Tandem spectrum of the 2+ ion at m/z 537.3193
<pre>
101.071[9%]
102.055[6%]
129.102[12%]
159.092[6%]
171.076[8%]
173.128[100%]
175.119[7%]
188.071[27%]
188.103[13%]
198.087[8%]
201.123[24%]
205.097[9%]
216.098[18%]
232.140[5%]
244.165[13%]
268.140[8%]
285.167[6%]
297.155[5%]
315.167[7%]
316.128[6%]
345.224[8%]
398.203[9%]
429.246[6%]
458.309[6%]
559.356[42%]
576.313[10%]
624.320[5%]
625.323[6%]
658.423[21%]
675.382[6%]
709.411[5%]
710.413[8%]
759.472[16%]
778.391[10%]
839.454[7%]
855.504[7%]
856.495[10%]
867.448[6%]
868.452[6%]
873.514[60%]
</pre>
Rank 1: TVNTVTILGR - 99%
Mods: none
Formula: C46H84N14O15
Mass error: -0.0 ppm
Intensity explained: 66%
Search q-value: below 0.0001
Neutral mass: 1072.624 Da
Fragment ions: 173.128 -> a2+, 175.119 -> y1+, 188.103 -> int NT-CO, 198.087 -> int NT-H2O, 201.123 -> b2+, 216.098 -> int NT, 232.140 -> y2+, 297.155 -> b3-H2O+, 315.167 -> b3+, 345.224 -> y3+, 398.203 -> b4-H2O+, 458.309 -> y4+, 559.356 -> y5+, 658.423 -> y6+, 759.472 -> y7+, 855.504 -> y8-H2O+, 856.495 -> y8-NH3+, 873.514 -> y8+

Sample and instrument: Organism: Drosophila melanogaster. Protease: trypsin. Peptides were fragmented with HCD and the spectra were recorded on Q Exactive.